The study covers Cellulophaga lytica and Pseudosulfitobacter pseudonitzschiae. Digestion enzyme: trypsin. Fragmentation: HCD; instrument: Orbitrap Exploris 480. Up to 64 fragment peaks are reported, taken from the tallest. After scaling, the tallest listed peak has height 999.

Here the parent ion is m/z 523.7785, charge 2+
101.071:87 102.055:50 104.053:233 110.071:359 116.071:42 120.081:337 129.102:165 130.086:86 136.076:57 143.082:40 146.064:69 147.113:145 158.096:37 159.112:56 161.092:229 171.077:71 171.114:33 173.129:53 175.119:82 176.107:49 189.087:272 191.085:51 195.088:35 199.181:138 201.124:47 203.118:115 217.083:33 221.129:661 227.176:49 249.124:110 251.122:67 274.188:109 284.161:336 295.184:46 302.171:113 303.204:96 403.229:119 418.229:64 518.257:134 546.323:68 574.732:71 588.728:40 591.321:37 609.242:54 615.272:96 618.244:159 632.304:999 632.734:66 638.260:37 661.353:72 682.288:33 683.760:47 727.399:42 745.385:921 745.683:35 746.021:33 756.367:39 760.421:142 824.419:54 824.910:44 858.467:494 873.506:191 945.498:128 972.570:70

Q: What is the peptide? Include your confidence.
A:
1. TSLINDEVR: 0.99

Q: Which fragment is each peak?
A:
102.055  immonium E
161.092  a2
171.077  b2-H2O
173.129  internal-SL-CO
175.119  y1
189.087  b2
199.181  internal-LI-CO
201.124  internal-SL
227.176  internal-LI
251.122  y4-NH3++
274.188  y2
284.161  b3-H2O
302.171  b3
403.229  y3
518.257  y4
615.272  y5-NH3
632.304  y5
745.385  y6
858.467  y7
945.498  y8